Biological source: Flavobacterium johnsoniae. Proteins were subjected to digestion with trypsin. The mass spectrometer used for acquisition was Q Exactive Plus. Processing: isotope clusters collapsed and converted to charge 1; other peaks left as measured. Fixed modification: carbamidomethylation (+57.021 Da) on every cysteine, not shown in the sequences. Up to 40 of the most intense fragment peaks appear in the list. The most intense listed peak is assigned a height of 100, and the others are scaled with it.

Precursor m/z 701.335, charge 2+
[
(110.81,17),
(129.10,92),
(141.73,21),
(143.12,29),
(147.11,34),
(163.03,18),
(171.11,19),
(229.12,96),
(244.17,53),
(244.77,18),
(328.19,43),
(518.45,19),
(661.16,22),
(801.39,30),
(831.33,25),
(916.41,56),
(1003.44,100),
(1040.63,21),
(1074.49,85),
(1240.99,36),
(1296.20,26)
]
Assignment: LDVASDGENAWPK - 0.99
PTMs: none
Elemental formula: C61H92N16O22
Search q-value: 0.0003
Species: Flavobacterium johnsoniae
Measured neutral mass: 1400.655 Da
Order not shown by the fragments: L1-D2, G7-W11
Explained peaks:
129.10 → y1-H2O
143.12 → int. VA-CO
147.11 → y1
171.11 → int. VA
229.12 → b2
244.17 → y2
328.19 → b3
801.39 → y7
916.41 → y8
1003.44 → y9
1074.49 → y10